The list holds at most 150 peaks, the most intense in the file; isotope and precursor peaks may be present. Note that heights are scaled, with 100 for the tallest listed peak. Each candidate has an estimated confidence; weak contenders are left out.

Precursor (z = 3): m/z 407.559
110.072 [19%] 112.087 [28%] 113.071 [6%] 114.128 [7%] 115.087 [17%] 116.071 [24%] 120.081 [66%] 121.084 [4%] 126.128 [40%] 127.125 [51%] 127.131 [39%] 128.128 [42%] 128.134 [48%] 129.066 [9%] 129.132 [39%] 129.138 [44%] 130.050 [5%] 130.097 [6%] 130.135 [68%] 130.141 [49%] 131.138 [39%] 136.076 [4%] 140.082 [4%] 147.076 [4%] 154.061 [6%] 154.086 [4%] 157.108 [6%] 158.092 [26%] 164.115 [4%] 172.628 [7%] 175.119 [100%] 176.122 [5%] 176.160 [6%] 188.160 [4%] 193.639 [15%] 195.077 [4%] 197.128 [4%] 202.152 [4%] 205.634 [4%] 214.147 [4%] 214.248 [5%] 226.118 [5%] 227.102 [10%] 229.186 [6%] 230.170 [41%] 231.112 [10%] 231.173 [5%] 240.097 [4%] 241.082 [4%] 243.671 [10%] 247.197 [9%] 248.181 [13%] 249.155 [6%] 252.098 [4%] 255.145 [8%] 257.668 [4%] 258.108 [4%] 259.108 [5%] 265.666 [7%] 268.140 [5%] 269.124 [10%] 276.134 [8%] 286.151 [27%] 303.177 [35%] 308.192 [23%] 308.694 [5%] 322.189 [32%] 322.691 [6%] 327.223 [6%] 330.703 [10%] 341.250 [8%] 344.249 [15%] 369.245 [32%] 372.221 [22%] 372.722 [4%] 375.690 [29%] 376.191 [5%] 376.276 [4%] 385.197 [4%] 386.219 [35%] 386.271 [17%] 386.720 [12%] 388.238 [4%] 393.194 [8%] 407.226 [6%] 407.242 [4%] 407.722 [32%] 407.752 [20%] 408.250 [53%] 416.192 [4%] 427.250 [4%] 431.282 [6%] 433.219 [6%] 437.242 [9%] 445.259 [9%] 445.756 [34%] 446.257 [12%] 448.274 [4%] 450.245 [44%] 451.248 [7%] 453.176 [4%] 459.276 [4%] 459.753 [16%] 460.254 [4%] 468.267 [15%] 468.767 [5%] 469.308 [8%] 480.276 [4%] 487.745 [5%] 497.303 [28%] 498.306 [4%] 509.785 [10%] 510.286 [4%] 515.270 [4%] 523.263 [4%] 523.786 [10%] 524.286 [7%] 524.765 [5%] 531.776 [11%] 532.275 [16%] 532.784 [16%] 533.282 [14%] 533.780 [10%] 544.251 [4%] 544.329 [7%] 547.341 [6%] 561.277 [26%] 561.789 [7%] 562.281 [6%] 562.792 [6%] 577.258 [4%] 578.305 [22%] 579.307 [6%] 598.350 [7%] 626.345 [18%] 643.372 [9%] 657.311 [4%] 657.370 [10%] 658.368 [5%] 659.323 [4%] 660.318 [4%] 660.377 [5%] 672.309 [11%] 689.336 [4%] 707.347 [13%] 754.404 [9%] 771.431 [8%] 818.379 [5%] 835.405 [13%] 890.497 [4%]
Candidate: [+229.1629]-RQEQFQR
Posterior probability: 99%
Alternative assignments: -
PTMs: a TMT 6/10/11-plex tag on the N-terminus
Share of listed intensity explained: 58%
Cleavages seen: 6 of 6
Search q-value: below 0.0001
Protein: NudC domain-containing protein 3 (NUDCD3, A0A3Q2I9Q1)
Location: 171-177
Protein's organism: Equus caballus
Order not fixed by the main ion series: none
Fragment annotation:
* 175.119 = y_1
* 303.177 = y_2
* 450.245 = y_3
* 578.305 = y_4
* 707.347 = y_5
* 835.405 = y_6
* 386.271 = b_1
* 193.639 = b_1 2+
* 257.668 = b_2 2+
* 643.372 = b_3
* 322.189 = b_3 2+
* 771.431 = b_4
* 386.219 = b_4 2+
* 459.753 = b_5 2+
* 523.786 = b_6 2+
* 157.108 = y_1-H2O
* 158.092 = y_1-NH3
* 286.151 = y_2-NH3
* 433.219 = y_3-NH3
* 561.277 = y_4-NH3
* 689.336 = y_5-H2O
* 818.379 = y_6-NH3
* 497.303 = b_2-NH3
* 249.155 = b_2-NH3 2+
* 626.345 = b_3-NH3
* 754.404 = b_4-NH3
* 515.270 = b_6-NH3 2+
* 240.097 = internal QE-H2O
* 258.108 = internal QE
* 276.134 = internal QF
* 112.087 = imm R-NH3
* 120.081 = imm F
* 230.170 = intact tag
* 126.128 = reporter ion
* 127.125 = reporter ion
* 127.131 = reporter ion
* 128.128 = reporter ion
* 128.134 = reporter ion
* 129.132 = reporter ion
* 129.138 = reporter ion
* 130.135 = reporter ion
* 130.141 = reporter ion
* 131.138 = reporter ion
* 121.084 = imm F isotope
* 176.122 = y_1 isotope
* 231.173 = intact tag isotope
* 322.691 = b_3 2+ isotope
* 386.720 = b_4 2+ isotope
* 451.248 = y_3 isotope
* 460.254 = b_5 2+ isotope
* 498.306 = b_2-NH3 isotope
* 524.286 = b_6 2+ isotope
* 562.281 = y_4-NH3 isotope
* 579.307 = y_4 isotope

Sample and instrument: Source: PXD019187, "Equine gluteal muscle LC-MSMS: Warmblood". organism=Equus caballus. Sample conditions: strain: Warmblood; material: gluteus medius muscle; mixed groups: myofibrillar myopathy and control horses in one TMT10 set; extract: RIPA buffer protein extract, tryptic peptides. Proteins were subjected to digestion with trypsin. Measurements were performed with Q Exactive HF as the instrument.